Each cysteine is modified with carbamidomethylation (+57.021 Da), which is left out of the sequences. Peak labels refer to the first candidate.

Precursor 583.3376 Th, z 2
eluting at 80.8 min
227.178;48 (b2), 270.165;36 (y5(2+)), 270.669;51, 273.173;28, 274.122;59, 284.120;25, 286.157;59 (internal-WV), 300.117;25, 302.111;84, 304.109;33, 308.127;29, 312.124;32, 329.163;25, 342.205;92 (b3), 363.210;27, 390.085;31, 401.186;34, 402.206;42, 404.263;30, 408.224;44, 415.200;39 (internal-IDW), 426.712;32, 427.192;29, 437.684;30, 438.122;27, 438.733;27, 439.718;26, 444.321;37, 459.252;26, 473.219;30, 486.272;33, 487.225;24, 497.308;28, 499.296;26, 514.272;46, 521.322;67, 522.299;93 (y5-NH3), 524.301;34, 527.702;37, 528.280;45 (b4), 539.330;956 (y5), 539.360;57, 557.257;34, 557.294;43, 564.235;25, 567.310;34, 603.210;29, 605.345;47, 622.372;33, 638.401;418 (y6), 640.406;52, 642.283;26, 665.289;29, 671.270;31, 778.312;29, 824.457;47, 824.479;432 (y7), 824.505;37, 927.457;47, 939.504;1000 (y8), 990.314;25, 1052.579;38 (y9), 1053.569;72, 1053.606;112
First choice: IIDWVPIGPR (firm, 99%)
Elemental formula: C56H88N14O13
Calculated mass: 1164.6655 Da
Precursor error: -4.2 ppm
Bond coverage: 5 of 9
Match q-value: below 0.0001
From protein: Vesicular-fusion protein sec18 (sec18, Q9P7Q4)
Residues: 657-666
Observed mass: 1164.661 Da
Order taken from the database: P6-R10

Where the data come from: The material is from Schizosaccharomyces pombe 927. Experimental condition: material: mitochondria; extract: anti-cMyc immunoprecipitate. enzyme=trypsin. The data come from timsTOF Pro.